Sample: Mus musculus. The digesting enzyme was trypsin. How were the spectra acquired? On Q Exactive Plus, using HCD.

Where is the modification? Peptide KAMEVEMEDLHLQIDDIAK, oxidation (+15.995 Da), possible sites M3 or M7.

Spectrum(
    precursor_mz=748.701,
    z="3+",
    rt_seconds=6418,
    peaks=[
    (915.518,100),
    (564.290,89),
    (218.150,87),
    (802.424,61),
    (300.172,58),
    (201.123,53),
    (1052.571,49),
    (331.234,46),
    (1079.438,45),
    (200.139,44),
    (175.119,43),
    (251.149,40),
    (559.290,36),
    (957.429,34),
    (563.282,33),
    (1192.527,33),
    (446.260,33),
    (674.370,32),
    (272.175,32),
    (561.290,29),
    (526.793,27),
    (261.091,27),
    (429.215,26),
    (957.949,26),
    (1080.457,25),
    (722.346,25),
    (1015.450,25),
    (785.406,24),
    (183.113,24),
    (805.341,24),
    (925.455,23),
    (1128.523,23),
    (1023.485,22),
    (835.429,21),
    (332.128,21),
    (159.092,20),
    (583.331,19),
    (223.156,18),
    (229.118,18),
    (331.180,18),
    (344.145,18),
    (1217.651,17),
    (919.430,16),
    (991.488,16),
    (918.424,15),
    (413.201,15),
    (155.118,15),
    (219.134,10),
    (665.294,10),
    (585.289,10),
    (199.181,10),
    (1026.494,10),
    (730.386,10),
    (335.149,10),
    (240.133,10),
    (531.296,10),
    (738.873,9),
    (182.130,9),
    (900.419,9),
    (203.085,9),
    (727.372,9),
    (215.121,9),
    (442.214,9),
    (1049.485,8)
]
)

The modified residue is M7: KAMEVEM[Oxidation]EDLHLQIDDIAK. The modification must be on M7, not on M3, to fit b3 at 331.180 and b5 at 559.290.

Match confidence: 99%
Labelled peaks:
182.130	b2-H2O
183.113	b2-NH3
200.139	b2
201.123	y2-NH3
203.085	int AM
215.121	y4-NH3++
218.150	y2
223.156	int LH-CO
229.118	int EV
251.149	int LH
261.091	int ME
331.180	b3
331.234	y3
332.128	int AME
344.145	int IDD
442.214	b4-H2O
446.260	y4
526.793	y9++
531.296	a5
559.290	b5
561.290	y5
583.331	y10++
665.294	b11++
674.370	y6
727.372	precursor-CH4SO+++
785.406	y7-NH3
802.424	y7
915.518	y8
957.429	b16++
1049.485	b18++
1052.571	y9
1079.438	b9
1128.523	b10-CH4SO
1192.527	b10